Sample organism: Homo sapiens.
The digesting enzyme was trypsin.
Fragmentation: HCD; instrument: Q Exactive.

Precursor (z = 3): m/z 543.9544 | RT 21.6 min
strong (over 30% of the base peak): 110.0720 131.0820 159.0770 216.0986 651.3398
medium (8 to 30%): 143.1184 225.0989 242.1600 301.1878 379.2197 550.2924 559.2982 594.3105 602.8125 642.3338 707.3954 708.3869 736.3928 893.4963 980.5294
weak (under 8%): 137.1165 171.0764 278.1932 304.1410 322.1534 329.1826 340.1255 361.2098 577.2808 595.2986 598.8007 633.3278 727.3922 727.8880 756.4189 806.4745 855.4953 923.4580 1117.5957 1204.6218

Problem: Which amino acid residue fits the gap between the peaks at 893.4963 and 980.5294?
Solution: Between the peaks lies a gap of 87.0331, matching serine (S), for which the residue mass is 87.0320.

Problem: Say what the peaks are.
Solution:
* 242.1600 = y2
* 379.2197 = y3
* 594.3105 = y5
* 707.3954 = y6
* 893.4963 = y8
* 980.5294 = y9
* 1117.5957 = y10
* 559.2982 = y10^2+
* 1204.6218 = y11
* 602.8125 = y11^2+
* 651.3398 = y12^2+
* 736.3928 = y14^2+
* 159.0770 = b2
* 216.0986 = b3
* 329.1826 = b4
* 923.4580 = b10
* 137.1165 = y1-H2O
* 361.2098 = y3-H2O
* 577.2808 = y5-NH3
* 550.2924 = y10-H2O^2+
* 642.3338 = y12-H2O^2+
* 727.3922 = y14-H2O^2+
* 131.0820 = a2
* 301.1878 = a4
* 225.0989 = internal-SH
* 304.1410 = internal-PSH-H2O
* 322.1534 = internal-PSH
* 110.0720 = immonium H
* 727.8880 = y14-H2O^2+ iso1

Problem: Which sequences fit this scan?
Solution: {"SAGLPSHSSVISQHSK[Label:13C(6)15N(2)]": "confident, 99%"}

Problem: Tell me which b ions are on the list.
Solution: b2, b3, b4 and b10.

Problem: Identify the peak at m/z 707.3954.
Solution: m/z 707.3954 is labelled y6, which refers to the last 6 residues (ISQHSK), charge 1+.